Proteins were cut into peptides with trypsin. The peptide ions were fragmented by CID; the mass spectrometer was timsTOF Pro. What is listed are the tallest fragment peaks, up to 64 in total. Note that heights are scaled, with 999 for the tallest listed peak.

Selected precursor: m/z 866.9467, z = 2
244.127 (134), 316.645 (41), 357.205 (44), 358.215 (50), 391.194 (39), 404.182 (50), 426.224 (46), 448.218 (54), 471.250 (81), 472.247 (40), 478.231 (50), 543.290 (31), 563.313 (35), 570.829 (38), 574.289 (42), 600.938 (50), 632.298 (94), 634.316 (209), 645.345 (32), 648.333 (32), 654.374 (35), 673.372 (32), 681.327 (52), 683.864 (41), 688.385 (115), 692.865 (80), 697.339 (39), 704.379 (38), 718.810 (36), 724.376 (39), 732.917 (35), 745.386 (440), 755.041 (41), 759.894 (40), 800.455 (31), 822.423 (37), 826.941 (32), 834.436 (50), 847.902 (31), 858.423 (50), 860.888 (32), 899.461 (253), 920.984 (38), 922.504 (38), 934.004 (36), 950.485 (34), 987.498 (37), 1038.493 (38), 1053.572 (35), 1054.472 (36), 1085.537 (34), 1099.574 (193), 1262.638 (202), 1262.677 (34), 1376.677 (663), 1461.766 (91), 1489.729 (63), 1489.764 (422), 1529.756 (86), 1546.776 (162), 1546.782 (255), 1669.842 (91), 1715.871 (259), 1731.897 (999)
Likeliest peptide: ANM(+15.99)PDKIISLYNIGPA (85%) / ANMP(+15.99)DKIISLYNIGPA (5%)
Localization is not certain.
Mods: oxidation on M3 | Elemental formula: C77H125N19O24S | Monoisotopic mass: 1731.8866 Da | Matched intensity: 49% | Backbone bonds with an ion: 7 of 15 | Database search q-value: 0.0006 | Measured neutral mass: 1731.879 Da | Cleavage: one end was not made by the enzyme
Assignments, taking the likeliest candidate:
mz,ion
244.13,y3
391.19,int(LYN)
448.22,int(YNIG)
471.25,y5
634.32,y6
654.37,int(PDKIIS)
745.39,b13^2+
822.42,b15^2+
834.44,y8
899.46,b8
1099.57,b10
1262.64,b11
1376.68,b12
1461.77,a13
1489.76,b13
1529.76,b14-NH3
1546.78,b14